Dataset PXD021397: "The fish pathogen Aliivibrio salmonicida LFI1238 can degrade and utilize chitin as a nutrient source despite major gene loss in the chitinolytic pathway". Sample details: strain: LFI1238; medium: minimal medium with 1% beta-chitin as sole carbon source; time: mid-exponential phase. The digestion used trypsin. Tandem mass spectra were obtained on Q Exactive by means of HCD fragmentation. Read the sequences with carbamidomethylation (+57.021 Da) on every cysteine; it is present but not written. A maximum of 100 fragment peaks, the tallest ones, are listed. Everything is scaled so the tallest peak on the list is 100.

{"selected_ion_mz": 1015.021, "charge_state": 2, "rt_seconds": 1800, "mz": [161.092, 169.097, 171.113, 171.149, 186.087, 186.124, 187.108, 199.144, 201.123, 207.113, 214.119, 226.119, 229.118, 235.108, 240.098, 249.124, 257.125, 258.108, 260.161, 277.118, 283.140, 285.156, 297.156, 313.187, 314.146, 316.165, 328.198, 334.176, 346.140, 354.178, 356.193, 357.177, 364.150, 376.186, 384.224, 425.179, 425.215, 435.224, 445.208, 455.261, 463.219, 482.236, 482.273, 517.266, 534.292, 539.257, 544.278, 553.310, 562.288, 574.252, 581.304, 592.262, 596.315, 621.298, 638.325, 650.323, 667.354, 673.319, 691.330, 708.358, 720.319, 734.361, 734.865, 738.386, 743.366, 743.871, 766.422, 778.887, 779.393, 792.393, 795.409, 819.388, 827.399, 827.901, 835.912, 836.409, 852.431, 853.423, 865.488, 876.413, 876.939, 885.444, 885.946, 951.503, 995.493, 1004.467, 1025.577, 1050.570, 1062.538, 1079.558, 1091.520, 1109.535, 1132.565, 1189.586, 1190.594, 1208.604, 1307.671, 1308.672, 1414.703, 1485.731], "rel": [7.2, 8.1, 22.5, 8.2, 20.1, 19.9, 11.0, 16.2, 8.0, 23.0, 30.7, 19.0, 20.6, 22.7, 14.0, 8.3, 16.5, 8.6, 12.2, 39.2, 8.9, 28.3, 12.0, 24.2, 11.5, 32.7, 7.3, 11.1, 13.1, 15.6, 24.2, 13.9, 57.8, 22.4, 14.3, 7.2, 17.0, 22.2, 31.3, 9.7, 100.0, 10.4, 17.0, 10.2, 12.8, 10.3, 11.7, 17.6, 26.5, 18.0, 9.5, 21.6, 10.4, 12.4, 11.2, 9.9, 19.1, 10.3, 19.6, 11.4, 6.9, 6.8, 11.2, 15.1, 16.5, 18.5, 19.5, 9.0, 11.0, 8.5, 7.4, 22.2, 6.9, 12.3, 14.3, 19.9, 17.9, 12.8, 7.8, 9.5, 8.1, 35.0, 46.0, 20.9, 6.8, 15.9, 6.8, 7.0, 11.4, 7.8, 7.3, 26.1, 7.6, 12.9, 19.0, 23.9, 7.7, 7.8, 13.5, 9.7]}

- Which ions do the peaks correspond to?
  {"161.092": "y2", "260.161": "y3", "1025.577": "y11", "187.108": "b2", "334.176": "b3", "463.219": "b4", "562.288": "b5", "691.330": "b6", "819.388": "b7", "876.413": "b8", "1004.467": "b9", "1132.565": "b10", "1189.586": "b11", "1414.703": "b13", "1485.731": "b14", "743.366": "b14²⁺", "778.887": "b15²⁺", "835.912": "b16²⁺", "885.444": "b17²⁺", "169.097": "b2-H2O", "316.165": "b3-H2O", "445.208": "b4-H2O", "544.278": "b5-H2O", "673.319": "b6-H2O", "734.361": "b14-H2O²⁺", "827.399": "b16-NH3²⁺", "876.939": "b17-NH3²⁺", "435.224": "a4", "534.292": "a5", "257.125": "internal AAN", "283.140": "internal GPQ", "285.156": "internal ANV", "297.156": "internal PQA", "313.187": "internal NVV", "314.146": "internal QGQ", "346.140": "internal SFE-H2O", "354.178": "internal GPQA", "356.193": "internal AANV", "357.177": "internal VEQ", "364.150": "internal SFE", "376.186": "internal FEV", "384.224": "internal ANVV", "482.236": "internal PQAAN", "581.304": "internal PQAANV", "734.865": "b14-H2O²⁺ M+1", "743.871": "b14²⁺ M+1", "779.393": "b15²⁺ M+1", "827.901": "b16-NH3²⁺ M+1", "836.409": "b16²⁺ M+1", "885.946": "b17²⁺ M+1", "1190.594": "b11 M+1"}

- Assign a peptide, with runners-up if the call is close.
  VSFEVEQGQKGPQAANVVAA (confidence 99%)